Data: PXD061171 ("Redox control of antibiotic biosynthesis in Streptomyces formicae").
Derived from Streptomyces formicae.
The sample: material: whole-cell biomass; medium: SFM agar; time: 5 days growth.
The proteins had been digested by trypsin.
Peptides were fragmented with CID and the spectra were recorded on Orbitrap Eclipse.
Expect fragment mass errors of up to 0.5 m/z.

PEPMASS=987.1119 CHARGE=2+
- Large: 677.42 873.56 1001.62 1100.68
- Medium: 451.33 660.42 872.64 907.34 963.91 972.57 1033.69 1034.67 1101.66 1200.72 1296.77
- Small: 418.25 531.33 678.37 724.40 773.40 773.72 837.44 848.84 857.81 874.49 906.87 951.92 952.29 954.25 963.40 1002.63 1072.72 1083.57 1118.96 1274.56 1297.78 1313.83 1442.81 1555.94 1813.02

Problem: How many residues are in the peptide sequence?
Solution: It has 12 residues.

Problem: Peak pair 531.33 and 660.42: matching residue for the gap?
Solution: For a gap of 129.09, the match is glutamate (E), with residue mass 129.04.

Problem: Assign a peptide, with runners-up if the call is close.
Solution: [TMTpro]-LLELVEVPVPEK[TMTpro] (high, 99%)

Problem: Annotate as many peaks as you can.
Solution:
y1 451.33
y3 677.42
y5 873.56
y6 972.57
y7 1101.66
y8 1200.72
y9 1313.83
y10 1442.81
y11 1555.94
b1 418.25
b2 531.33
b3 660.42
b4 773.40
b5 872.64
b6 1001.62
b7 1100.68
a7 1072.72
b9 or y9-NH3 1296.77
y3 isotope 678.37
y5 isotope 874.49
b6 isotope 1002.63

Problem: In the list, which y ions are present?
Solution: y1, y3, y5, y6, y7, y8, y9, y10 and y11.

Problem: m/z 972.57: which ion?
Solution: The annotation at m/z 972.57 is y6, which stands for the last 6 residues (VPVPEK), charge 1+.

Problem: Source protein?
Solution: Trigger factor (tig, A0A291Q7S0), residues 290 to 301.

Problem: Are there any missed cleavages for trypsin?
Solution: Zero missed sites.